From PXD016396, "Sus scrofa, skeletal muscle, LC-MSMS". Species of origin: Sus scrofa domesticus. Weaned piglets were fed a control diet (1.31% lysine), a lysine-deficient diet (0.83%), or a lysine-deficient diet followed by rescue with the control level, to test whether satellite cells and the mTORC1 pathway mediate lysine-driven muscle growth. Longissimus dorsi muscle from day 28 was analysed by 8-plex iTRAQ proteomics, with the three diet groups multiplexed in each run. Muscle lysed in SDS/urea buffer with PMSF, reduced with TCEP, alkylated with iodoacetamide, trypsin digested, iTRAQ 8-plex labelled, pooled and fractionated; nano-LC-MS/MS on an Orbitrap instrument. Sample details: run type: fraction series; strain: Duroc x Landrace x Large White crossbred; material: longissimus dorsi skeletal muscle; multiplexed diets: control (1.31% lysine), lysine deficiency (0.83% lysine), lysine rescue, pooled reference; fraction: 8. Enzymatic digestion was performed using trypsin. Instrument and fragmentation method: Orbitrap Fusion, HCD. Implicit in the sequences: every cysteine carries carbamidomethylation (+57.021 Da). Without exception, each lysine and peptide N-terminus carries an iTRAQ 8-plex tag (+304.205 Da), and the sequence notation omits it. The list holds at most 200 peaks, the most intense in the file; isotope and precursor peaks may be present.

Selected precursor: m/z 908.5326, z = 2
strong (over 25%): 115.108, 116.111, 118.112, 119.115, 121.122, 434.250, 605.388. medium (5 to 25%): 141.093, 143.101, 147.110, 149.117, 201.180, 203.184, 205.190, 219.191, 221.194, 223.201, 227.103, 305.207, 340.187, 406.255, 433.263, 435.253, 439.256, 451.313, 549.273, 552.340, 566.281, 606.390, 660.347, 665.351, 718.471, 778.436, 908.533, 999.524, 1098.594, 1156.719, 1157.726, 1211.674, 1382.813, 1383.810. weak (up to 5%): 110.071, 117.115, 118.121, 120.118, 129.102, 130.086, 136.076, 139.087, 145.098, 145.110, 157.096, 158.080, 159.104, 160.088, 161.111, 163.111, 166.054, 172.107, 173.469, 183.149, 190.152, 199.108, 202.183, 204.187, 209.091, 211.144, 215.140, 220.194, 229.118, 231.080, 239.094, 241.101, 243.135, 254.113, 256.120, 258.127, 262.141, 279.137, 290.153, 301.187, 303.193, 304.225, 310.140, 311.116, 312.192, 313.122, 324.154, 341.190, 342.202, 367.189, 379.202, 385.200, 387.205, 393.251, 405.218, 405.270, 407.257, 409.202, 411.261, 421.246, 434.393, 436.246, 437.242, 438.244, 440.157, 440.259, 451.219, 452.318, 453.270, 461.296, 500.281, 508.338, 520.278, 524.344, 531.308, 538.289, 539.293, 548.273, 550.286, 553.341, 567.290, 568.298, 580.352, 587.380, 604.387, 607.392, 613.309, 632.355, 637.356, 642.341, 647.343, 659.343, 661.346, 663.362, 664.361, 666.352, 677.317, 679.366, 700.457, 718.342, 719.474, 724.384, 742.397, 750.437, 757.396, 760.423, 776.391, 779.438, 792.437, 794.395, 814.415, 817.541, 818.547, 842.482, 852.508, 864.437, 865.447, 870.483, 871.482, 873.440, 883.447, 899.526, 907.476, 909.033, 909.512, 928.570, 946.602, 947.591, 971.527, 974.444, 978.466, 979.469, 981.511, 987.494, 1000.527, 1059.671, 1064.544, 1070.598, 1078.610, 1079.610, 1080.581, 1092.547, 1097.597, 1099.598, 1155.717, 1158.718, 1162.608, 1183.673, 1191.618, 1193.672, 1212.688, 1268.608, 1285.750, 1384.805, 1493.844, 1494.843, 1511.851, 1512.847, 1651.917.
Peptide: EPEPLEVLPGK, 0.99
Modified residues: only the fixed ones; Formula: C69[13C]14H138N18[15N]2O24; Calculated monoisotopic mass: 1815.0603 Da; Share of listed intensity explained: 67%; Backbone bonds with an ion: 10 of 10; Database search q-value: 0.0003; Observed mass: 1815.051 Da
Fragment matches:
m/z 115.108: reporter
m/z 116.111: reporter
m/z 117.115: reporter
m/z 118.112: reporter
m/z 118.121: reporter
m/z 119.115: reporter
m/z 120.118: reporter
m/z 121.122: reporter
m/z 183.149: PL-CO internal
m/z 199.108: PE-CO internal
m/z 209.091: PE-H2O internal
m/z 211.144: PL internal
m/z 215.140: LE-CO internal
m/z 227.103: PE internal
m/z 229.118: EV internal
m/z 243.135: LE internal
m/z 324.154: PEP internal
m/z 340.187: EPL internal
m/z 341.190: EPL internal iso1
m/z 342.202: LEV internal
m/z 406.255: a(1)+
m/z 407.257: a(1)+ iso1
m/z 434.250: b(1)+
m/z 435.253: b(1)+ iso1
m/z 439.256: PLEV internal
m/z 440.259: PLEV internal iso1
m/z 451.313: y(1)+
m/z 452.318: y(1)+ iso1
m/z 508.338: y(2)+
m/z 531.308: b(2)+
m/z 552.340: PLEVL internal
m/z 553.341: PLEVL internal iso1
m/z 566.281: PEPLE internal
m/z 567.290: PEPLE internal iso1
m/z 568.298: PEPLE internal iso2
m/z 587.380: y(3)-H2O+
m/z 605.388: y(3)+
m/z 606.390: y(3)+ iso1
m/z 607.392: y(3)+ iso2
m/z 632.355: a(3)+
m/z 642.341: b(3)-H2O+
m/z 660.347: b(3)+
m/z 661.346: b(3)+ iso1
m/z 665.351: PEPLEV internal
m/z 666.352: PEPLEV internal iso1
m/z 718.471: y(4)+
m/z 719.474: y(4)+ iso1
m/z 757.396: b(4)+
m/z 817.541: y(5)+
m/z 818.547: y(5)+ iso1
m/z 870.483: b(5)+
m/z 871.482: b(5)+ iso1
m/z 899.526: prec-H2O++
m/z 908.533: prec++
m/z 909.033: prec++ iso1
m/z 928.570: y(6)-H2O+
m/z 971.527: a(6)+
m/z 981.511: b(6)-H2O+
m/z 999.524: b(6)+
m/z 1000.527: b(6)+ iso1
m/z 1059.671: y(7)+
m/z 1070.598: a(7)+
m/z 1080.581: b(7)-H2O+
m/z 1098.594: b(7)+
m/z 1099.598: b(7)+ iso1
m/z 1156.719: y(8)+
m/z 1157.726: y(8)+ iso1
m/z 1193.672: b(8)-H2O+
m/z 1211.674: b(8)+
m/z 1212.688: b(8)+ iso1
m/z 1285.750: y(9)+
m/z 1382.813: y(10)+
m/z 1383.810: y(10)+ iso1
m/z 1384.805: y(10)+ iso2